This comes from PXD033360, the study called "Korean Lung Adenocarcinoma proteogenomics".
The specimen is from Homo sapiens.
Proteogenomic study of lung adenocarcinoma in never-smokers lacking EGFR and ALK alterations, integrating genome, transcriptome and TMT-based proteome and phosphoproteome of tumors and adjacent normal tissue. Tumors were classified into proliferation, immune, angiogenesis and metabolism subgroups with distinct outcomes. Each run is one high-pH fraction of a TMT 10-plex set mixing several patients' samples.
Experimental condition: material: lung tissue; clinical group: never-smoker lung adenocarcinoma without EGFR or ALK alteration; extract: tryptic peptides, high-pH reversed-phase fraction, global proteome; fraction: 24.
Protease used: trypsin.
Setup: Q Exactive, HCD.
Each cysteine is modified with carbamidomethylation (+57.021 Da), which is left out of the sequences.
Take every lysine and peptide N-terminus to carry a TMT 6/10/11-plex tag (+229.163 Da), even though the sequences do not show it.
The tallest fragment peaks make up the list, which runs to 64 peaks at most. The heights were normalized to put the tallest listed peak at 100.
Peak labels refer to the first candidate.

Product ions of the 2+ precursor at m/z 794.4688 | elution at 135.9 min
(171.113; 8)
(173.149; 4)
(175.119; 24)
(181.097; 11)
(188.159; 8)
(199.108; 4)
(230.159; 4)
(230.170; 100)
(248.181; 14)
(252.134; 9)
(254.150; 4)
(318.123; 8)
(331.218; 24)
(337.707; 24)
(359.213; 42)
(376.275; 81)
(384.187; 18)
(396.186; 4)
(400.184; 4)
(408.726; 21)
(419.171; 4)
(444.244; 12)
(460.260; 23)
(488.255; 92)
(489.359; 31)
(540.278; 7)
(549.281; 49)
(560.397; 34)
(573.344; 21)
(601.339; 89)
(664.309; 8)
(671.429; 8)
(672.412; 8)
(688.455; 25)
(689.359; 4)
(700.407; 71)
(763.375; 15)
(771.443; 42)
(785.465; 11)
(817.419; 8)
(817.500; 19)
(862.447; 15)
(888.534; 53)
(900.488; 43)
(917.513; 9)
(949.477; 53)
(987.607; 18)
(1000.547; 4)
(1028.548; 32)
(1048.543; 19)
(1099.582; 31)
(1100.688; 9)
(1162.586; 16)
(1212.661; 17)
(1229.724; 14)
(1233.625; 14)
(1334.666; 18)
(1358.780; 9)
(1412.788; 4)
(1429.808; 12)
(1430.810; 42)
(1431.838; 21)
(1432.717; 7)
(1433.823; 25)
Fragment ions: y1 376.275, y2 489.359, y3 560.397, y4 688.455, y5 817.500, y6 888.534, y7 987.607, y8 1100.688, y9 1229.724, b1 359.213, b2 488.255, b3 601.339, b4 700.407, b5 771.443, b6 900.488, b7 1028.548, b8 1099.582, b9 1212.661, y4-NH3 671.429, a1 331.218, a2 460.260, a3 573.344, a4 672.412, a7 1000.547, precursor-H2O^2 785.465, int(VA) 171.113, int(AEQA) 400.184, cleaved tag 230.170
Peptide: EELVAEQALK
Conf.: tentative
Runners-up: EELVAEQAIK, tentative
Mass alone cannot separate the I and L versions.
Neutral mass: 1586.923 Da